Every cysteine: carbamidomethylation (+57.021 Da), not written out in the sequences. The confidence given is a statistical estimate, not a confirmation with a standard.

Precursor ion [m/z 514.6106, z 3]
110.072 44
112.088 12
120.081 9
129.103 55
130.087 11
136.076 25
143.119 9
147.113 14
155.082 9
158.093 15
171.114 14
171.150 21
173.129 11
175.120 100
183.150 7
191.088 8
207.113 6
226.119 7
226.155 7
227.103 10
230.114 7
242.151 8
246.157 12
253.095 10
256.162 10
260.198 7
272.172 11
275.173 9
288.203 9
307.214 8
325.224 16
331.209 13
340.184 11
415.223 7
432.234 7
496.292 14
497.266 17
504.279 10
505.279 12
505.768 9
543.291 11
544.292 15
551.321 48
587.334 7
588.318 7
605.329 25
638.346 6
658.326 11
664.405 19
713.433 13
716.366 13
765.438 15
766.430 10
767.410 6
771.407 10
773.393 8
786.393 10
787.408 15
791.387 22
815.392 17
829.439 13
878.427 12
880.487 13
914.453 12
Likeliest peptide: KPVPEISGETTQGAK (confident)
Chemical formula: C66H112N18O24
Precursor mass error: +0.2 ppm
Matched intensity: 29%
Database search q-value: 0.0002
Taxon: Streptomyces rimosus
Order taken from the database: K1-P2, P4-E5, G8-E9, T11-Q12, G13-A14
Labelled peaks:
129.10  y1-H2O
551.32  b5
605.33  y6
791.39  y8
664.41  b6
325.22  b3
147.11  y1
716.37  y7-H2O
878.43  y9
130.09  y1-NH3
504.28  y5
275.17  y3
307.21  b3-H2O
226.16  b2

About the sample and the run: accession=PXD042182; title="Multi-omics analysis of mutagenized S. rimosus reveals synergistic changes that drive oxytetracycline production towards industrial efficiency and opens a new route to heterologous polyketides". The sample under study is from Streptomyces rimosus subsp. rimosus. Sample details: material: cells. The peptides result from digestion with trypsin. The mass spectrometer used for acquisition was Q Exactive HF. Processing: isotope clusters collapsed and converted to charge 1; other peaks left as measured.